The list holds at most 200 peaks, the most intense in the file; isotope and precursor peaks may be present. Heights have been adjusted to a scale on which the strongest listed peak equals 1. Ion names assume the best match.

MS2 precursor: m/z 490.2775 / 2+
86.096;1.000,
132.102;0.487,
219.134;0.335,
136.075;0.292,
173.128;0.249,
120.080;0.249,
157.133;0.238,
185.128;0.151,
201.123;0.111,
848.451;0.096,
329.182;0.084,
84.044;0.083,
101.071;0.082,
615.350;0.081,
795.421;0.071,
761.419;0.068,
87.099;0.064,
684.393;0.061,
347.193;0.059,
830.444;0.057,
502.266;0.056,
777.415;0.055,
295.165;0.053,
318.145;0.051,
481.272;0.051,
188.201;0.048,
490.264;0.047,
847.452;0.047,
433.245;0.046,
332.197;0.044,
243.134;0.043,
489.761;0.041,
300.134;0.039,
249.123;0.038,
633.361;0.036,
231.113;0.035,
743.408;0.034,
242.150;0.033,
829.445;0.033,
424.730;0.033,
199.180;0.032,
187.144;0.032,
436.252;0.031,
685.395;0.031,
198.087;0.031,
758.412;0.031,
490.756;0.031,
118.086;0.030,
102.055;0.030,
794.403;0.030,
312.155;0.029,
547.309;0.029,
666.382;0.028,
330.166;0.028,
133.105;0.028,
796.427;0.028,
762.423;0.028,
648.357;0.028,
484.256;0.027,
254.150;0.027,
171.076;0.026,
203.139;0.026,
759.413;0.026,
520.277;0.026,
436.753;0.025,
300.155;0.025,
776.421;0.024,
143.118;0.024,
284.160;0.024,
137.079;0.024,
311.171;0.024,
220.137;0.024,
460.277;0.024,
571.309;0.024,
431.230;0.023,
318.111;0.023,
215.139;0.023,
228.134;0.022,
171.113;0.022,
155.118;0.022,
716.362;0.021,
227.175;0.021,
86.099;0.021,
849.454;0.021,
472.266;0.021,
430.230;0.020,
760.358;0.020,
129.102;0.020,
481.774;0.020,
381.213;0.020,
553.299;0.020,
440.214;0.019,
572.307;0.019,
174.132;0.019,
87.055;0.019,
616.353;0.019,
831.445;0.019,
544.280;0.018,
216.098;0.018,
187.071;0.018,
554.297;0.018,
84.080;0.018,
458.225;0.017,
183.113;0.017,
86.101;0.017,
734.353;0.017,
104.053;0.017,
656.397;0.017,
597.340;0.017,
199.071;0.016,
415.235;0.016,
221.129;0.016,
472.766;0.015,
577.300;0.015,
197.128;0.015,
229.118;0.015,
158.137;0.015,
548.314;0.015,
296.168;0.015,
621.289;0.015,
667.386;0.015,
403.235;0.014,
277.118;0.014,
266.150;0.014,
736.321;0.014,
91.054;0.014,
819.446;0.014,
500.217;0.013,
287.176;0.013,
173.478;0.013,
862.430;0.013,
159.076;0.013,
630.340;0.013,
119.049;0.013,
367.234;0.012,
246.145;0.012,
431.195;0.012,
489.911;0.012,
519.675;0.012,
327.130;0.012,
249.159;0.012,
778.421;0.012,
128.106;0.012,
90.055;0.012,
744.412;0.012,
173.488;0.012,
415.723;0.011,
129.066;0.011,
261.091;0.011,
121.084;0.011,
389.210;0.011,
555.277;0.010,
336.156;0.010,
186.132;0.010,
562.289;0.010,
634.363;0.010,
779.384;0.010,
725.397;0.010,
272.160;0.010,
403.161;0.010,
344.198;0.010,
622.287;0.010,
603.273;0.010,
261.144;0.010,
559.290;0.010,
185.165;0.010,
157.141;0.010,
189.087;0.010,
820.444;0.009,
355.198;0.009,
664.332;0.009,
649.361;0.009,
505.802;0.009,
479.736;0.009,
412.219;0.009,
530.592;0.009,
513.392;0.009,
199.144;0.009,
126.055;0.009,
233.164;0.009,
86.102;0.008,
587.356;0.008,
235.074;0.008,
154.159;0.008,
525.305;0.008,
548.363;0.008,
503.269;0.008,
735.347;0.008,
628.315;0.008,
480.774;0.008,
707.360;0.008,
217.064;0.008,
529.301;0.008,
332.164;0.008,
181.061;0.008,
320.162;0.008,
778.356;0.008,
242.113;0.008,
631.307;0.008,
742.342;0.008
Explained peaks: y1 at 132.10 | y2 at 219.13 | y3 at 347.19 | y4 at 460.28 | y5 at 547.31 | y6 at 648.36 | y7 at 795.42 | b2 at 185.13 | b3 at 332.20 | b4 at 433.25 | b5 at 520.28 | b6 at 633.36 | b7 at 761.42 | b8 at 848.45 | y2-H2O at 201.12 | y3-H2O at 329.18 | y3-NH3 at 330.17 | y5-H2O at 529.30 | y6-H2O at 630.34 | y7-H2O at 777.42 | b4-H2O at 415.24 | b5-H2O at 502.27 | b6-H2O at 615.35 | b7-H2O at 743.41 | b8-H2O at 830.44 | a2 at 157.13 | parent-H2O++ at 481.27 | TS-H2O internal at 171.08 | TS internal at 189.09 | QS-H2O internal at 198.09 | QS internal at 216.10 | FT-CO internal at 221.13 | FT-H2O internal at 231.11 | IQ internal at 242.15 | FT internal at 249.12 | FTS-H2O internal at 318.15 | FTS internal at 336.16 | TSIQ internal at 430.23 | Q-NH3 immonium at 84.04 | L/I immonium at 86.10 | Q immonium at 101.07 | F immonium at 120.08 | F immonium isotope at 121.08 | y1 isotope at 133.11 | a2 isotope at 158.14 | b2 isotope at 186.13 | y2 isotope at 220.14 | parent-H2O++ isotope at 481.77 | b5-H2O isotope at 503.27 | y5 isotope at 548.31 | b6-H2O isotope at 616.35 | b6 isotope at 634.36 | y6 isotope at 649.36 | b7-H2O isotope at 744.41 | b7 isotope at 762.42 | y7-H2O isotope at 778.42 | y7 isotope at 796.43 | b8-H2O isotope at 831.45 | b8 isotope at 849.45
What it could be: {"ALFTSIQSL": "high"}
Mods: none | Molecular formula: C45H74N10O14 | Bonds covered: 7 of 8 | Protein's organism: Homo sapiens

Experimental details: Organism of origin: Homo sapiens. Conditions of this sample: run type: fraction series; strain: SK-N-MC expressing HLA-A*02:01; material: cells; health: Ewing sarcoma; treatment: interferon gamma; dose: 100 IU/mL; time: 24 h; extract: HLA class I peptides (bb7.2 immunoprecipitation); fraction: 9. The peptides were measured without protease digestion. Fragmentation: HCD; instrument: Orbitrap Fusion.